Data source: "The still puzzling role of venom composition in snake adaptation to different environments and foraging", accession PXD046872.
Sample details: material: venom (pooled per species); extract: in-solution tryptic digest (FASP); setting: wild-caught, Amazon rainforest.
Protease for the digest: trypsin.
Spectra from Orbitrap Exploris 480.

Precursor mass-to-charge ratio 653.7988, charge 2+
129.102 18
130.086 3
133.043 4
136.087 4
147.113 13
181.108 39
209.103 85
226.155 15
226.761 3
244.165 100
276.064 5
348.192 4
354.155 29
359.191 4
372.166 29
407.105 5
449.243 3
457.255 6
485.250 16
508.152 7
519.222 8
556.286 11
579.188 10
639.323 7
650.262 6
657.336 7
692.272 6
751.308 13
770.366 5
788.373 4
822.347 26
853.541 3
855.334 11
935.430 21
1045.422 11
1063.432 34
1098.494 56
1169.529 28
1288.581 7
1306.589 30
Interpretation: HAYIATMC[+57.0215]DPK [0.99]
Calculated monoisotopic mass: 1305.5846 Da; Error: -1.2 ppm; Protein match: Snake venom metalloproteinase (A0A1L8D646); Position in protein: 304-314; Precursor neutral mass: 1305.583 Da; Termini: one end was not made by the enzyme; Stretches of unproven order: none
What each peak is: y1-H2O = 129.102; y1-NH3 = 130.086; imm. C(cam) = 133.043; y1 = 147.113; a2 = 181.108; b2 = 209.103; y2-H2O = 226.155; y2 = 244.165; internal-C[+57.0215]D = 276.064; internal-AYI = 348.192; b3-H2O = 354.155; y3 = 359.191; b3 = 372.166; internal-MC[+57.0215]D = 407.105; a4 = 457.255; b4 = 485.250; internal-TMC[+57.0215]D = 508.152; y4 = 519.222; b5 = 556.286; b6-H2O = 639.323; y5 = 650.262; b6 = 657.336; y6 = 751.308; b7-H2O = 770.366; b7 = 788.373; y7 = 822.347; y8 = 935.430; b9-H2O = 1045.422; b9 = 1063.432; y9 = 1098.494; y10 = 1169.529; prec = 1306.589